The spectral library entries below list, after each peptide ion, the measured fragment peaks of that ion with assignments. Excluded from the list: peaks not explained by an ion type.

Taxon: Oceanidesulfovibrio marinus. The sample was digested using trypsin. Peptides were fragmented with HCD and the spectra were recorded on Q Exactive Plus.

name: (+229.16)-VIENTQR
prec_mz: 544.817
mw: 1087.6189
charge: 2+
101.071, Intensität 13 "imm. Q"
112.087, Intensität 10 "imm. R-NH3"
158.092, Intensität 20 "y1-NH3"
175.119, Intensität 100 "y1"
230.170, Intensität 81 "cleaved tag"
286.150, Intensität 15 "y2-NH3"
301.243, Intensität 26 "a1"
303.177, Intensität 8 "y2"
329.238, Intensität 45 "b1"
442.322, Intensität 23 "b2"
518.267, Intensität 27 "y4"
535.811, Intensität 14 "precursor-H2O 2+"
536.306, Intensität 19 "precursor-NH3 2+"
571.364, Intensität 30 "b3"
647.313, Intensität 14 "y5"
685.406, Intensität 24 "b4"
760.393, Intensität 37 "y6"
768.446, Intensität 7 "b5-H2O"
786.457, Intensität 18 "b5"
914.508, Intensität 15 "b6"
END
Match probability: 99%

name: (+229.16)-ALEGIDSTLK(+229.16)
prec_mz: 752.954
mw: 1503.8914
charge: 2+
230.170, Intensität 100 "cleaved tag"
301.207, Intensität 22 "b1"
376.275, Intensität 51 "y1"
414.291, Intensität 18 "b2"
489.358, Intensität 15 "y2"
543.333, Intensität 19 "b3"
677.438, Intensität 31 "y4"
743.951, Intensität 15 "precursor-H2O 2+"
828.464, Intensität 23 "b6"
962.573, Intensität 13 "y7"
END
Match probability: 99%